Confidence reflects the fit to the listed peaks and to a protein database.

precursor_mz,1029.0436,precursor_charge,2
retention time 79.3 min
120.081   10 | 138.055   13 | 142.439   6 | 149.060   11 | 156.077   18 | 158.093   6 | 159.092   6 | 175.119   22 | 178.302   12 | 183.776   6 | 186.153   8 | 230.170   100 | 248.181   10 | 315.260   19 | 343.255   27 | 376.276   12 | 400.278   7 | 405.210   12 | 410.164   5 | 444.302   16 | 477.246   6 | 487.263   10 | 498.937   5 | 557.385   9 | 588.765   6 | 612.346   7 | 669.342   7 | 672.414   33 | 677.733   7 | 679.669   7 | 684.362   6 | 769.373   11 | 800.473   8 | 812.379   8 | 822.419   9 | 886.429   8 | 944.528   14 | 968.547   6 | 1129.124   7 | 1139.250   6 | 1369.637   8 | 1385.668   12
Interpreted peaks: {"230.170": "whole tag", "672.414": "b4", "343.255": "b1", "175.119": "y1", "315.260": "a1", "444.302": "b2", "944.528": "b7", "405.210": "y3", "1385.668": "y13", "557.385": "b3", "800.473": "b5", "886.429": "y8", "812.379": "y7-17", "158.093": "y1-17"}
Top candidate: (+229.16)-LTLDQGSVQGPPTETER (very strong)
Mods: a TMT 6/10/11-plex tag on the N-terminus
Molecular formula: C84[13C]4H146N23[15N]O32
Mass error: +4.2 ppm
Matched intensity: 56%
Bond coverage: 9 of 16
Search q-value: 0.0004
Protein: Gamma-tubulin complex component 2 (Tubgcp2, Q921G8)
Species: Mus musculus
Observed mass: 2056.073 Da
Residues the ladder does not order: G6-S7, V8-Q9, G10-E14, T15-E16

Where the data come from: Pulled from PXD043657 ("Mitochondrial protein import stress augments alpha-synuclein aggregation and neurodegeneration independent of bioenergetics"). Derived from Mus musculus. Experimental condition: material: spinal cord, Triton X-100 insoluble fraction; extract: 0.5% Triton X-100 insoluble fraction. Protein cleavage by trypsin. For these measurements the instrument was Orbitrap Fusion Lumos.